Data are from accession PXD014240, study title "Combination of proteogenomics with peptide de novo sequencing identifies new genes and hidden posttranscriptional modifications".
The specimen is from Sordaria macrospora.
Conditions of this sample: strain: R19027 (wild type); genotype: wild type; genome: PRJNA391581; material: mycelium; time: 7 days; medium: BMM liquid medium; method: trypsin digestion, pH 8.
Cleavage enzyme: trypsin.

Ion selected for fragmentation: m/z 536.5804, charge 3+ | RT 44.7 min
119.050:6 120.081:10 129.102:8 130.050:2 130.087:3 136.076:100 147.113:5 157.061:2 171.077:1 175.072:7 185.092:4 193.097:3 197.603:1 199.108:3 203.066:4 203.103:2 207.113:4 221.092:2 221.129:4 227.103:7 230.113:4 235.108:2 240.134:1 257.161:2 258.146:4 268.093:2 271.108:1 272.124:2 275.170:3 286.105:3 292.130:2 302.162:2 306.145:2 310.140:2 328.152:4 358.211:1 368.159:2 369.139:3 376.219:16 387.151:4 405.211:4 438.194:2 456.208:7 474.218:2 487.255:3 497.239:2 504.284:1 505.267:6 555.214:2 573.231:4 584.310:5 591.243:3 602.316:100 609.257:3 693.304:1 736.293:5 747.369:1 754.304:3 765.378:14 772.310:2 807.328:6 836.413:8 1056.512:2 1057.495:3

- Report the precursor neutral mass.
  First m/z − 1.00728, then × 3: 1606.719 Da.

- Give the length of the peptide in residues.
  Number of residues: 14.

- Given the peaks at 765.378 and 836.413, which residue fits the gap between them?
  Subtraction gives 71.035, which matches the residue mass of alanine (A) (71.037).

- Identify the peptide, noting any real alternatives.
  DSTTFGYAYPETQK
Estimated probability: 99%

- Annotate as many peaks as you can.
  120.081	imm F
129.102	y1-H2O
130.087	y1-NH3
136.076	imm Y
147.113	y1
175.072	a2
185.092	int(TT-H2O)
193.097	int(GY-CO)
199.108	int(PE-CO)
203.066	b2
203.103	int(TT)
207.113	int(YA-CO)
221.092	int(GY)
227.103	int(PE)
230.113	int(TQ)
235.108	int(YA)
257.161	y2-H2O
258.146	y2-NH3
275.170	y2
286.105	b3-H2O
292.130	int(GYA)
306.145	int(TFG)
310.140	int(PET-H2O)
328.152	int(PET)
358.211	y3-H2O
368.159	int(FGY)
376.219	y3
387.151	b4-H2O
456.208	int(PETQ)
487.255	y4-H2O
505.267	y4
584.310	y5-H2O
591.243	b6-H2O
602.316	y5
609.257	b6
747.369	y6-H2O
754.304	b7-H2O
765.378	y6
772.310	b7
836.413	y7
1056.512	y9

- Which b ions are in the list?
  b2, b6 and b7.